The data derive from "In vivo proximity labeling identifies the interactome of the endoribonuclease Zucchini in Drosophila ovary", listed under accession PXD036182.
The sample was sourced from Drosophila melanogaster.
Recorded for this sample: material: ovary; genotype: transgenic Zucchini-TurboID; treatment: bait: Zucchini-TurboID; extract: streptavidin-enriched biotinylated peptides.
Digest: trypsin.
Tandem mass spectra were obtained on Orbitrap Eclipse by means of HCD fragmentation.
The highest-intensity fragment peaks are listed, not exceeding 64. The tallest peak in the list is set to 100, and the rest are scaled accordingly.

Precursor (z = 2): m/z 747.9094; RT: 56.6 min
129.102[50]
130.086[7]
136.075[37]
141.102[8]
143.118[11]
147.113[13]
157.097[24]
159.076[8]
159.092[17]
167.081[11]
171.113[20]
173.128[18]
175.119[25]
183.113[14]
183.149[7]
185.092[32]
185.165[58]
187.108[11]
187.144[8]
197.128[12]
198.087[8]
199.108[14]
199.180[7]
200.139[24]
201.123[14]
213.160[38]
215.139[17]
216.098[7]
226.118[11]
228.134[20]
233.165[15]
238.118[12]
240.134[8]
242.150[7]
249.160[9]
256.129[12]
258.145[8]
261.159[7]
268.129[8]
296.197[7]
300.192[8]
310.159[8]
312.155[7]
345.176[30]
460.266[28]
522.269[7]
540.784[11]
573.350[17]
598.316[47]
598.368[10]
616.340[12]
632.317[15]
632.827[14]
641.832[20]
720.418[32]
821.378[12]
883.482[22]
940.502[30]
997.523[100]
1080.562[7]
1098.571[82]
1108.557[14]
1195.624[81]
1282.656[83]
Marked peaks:
* 136.075 = immonium Y
* 157.097 = int(SP-CO)
* 159.076 = int(TG)
* 159.092 = immonium W
* 167.081 = int(SP-H2O)
* 171.113 = int(PT-CO)
* 175.119 = y1
* 185.092 = int(SP)
* 185.165 = a2
* 187.108 = int(VS)
* 198.087 = int(TGG-H2O)
* 199.108 = int(PT)
* 213.160 = b2
* 216.098 = int(TGG)
* 233.165 = int(FI-CO)
* 238.118 = int(PTG-H2O)
* 256.129 = int(PTG)
* 261.159 = int(FI)
* 300.192 = b3
* 460.266 = y3
* 540.784 = y9-H2O(2+)
* 573.350 = y4
* 598.316 = y10(2+)
* 632.827 = y11-H2O(2+)
* 641.832 = y11(2+)
* 720.418 = y5
* 883.482 = y6
* 940.502 = y7
* 997.523 = y8
* 1080.562 = y9-H2O
* 1098.571 = y9
* 1195.624 = y10
* 1282.656 = y11
Sequence: LVSPTGGYFIWVR, very high
Modifications: none | Monoisotopic mass: 1493.8031 Da | Error: +0.8 ppm | Bond coverage: 10 of 12 | From protein: LD15494p (Dmel\CG6321, Q9VTD9) | Organism: Drosophila melanogaster | Observed mass: 1493.804 Da | Residues the ladder does not order: L1-V2, W11-V12